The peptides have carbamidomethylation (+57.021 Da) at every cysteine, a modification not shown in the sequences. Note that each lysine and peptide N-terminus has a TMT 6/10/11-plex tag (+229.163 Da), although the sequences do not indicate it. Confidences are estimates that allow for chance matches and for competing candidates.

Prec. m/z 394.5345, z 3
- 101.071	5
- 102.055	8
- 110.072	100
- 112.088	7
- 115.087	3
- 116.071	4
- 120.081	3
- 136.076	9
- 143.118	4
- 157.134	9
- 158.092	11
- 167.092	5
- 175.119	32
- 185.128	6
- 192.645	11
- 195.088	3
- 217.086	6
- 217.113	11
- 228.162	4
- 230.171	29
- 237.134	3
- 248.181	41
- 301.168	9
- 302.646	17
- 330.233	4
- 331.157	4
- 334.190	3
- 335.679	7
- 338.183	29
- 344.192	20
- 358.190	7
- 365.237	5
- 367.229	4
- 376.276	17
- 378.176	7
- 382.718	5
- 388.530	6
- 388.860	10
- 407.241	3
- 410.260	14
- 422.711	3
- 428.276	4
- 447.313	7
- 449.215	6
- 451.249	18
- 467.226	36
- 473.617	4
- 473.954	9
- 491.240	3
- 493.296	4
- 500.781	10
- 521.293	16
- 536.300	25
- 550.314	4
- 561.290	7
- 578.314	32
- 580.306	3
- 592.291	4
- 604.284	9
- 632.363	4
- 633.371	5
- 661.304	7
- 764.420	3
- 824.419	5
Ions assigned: Imm-Q = 101.071; Imm-E = 102.055; Imm-H = 110.072; Imm-R-NH3 = 112.088; Imm-Y = 136.076; y1-NH3 = 158.092; GH-CO internal = 167.092; y1 = 175.119; GH internal = 195.088; tag ion = 230.171; y4++ = 302.646; y5++ = 331.157; y2 = 338.183; b4++ = 358.190; a1 = 365.237; precursor-H2O+++ = 388.530; precursor-NH3+++ = 388.860; b5++ = 422.711; y3-H2O = 449.215; y3 = 467.226; a2 = 493.296; b2 = 521.293; a3 = 550.314; b3-NH3 = 561.290; b3 = 578.314; y4 = 604.284; y5 = 661.304
Plausible peptides:
* YQGHEYR, 0.99
Modified residues: only the fixed ones; Precursor mass error: -1.0 ppm; Cleavages seen: 5 of 6; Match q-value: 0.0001; Source protein: Kielin cysteine rich BMP regulator (Kcp, D3ZGP6); Protein's organism: Rattus norvegicus; Neutral mass: 1180.582 Da

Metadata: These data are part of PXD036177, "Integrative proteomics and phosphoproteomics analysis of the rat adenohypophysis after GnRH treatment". The biological material was derived from Rattus norvegicus. The digesting enzyme was trypsin. MS/MS on Q Exactive HF, fragmentation by HCD.